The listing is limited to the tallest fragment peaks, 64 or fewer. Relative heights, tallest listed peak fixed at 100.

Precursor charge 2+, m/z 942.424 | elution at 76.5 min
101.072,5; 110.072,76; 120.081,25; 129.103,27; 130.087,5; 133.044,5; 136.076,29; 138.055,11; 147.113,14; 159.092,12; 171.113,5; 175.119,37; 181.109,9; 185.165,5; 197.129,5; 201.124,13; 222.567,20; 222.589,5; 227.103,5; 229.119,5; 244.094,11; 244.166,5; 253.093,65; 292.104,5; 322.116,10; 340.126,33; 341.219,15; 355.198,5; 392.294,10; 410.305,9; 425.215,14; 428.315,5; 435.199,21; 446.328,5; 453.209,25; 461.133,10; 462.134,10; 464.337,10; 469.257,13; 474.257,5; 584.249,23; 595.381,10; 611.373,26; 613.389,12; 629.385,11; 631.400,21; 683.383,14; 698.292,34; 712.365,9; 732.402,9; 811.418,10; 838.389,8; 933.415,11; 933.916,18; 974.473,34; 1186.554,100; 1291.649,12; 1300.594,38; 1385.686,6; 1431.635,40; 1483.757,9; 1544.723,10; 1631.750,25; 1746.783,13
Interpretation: HDSIMNPDYNVEFFR
Probability correct: 0.99
Theoretical neutral mass: 1882.8308 Da
Explained intensity: 65%
Bonds covered: 10 of 14
Protein match: SUMO-activating enzyme subunit 2 (UBA2, Q9UBT2)
Location: 93-107
Protein's organism: Homo sapiens
Order not fixed by the main ion series: P7-D8, N10-E12
What each peak is:
* 110.072 = immonium H
* 120.081 = immonium F
* 136.076 = immonium Y
* 175.119 = y1
* 201.124 = int SI
* 229.119 = int VE
* 253.093 = b2
* 322.116 = b3-H2O
* 340.126 = b3
* 425.215 = a4
* 435.199 = b4-H2O
* 453.209 = b4
* 469.257 = y3
* 584.249 = b5
* 698.292 = b6
* 811.418 = y6
* 933.415 = precursor-H2O 2+
* 933.916 = precursor-NH3 2+
* 974.473 = y7
* 1186.554 = y9
* 1300.594 = y10
* 1431.635 = y11
* 1544.723 = y12
* 1631.750 = y13
* 1746.783 = y14

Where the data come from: The biological source of the sample is Homo sapiens. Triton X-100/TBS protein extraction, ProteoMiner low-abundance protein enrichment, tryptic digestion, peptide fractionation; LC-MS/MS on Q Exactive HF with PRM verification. Recorded for this sample: material: bladder tissue; method: LC-MS/MS, Q Exactive HF. The technique used to fragment the peptides was HCD.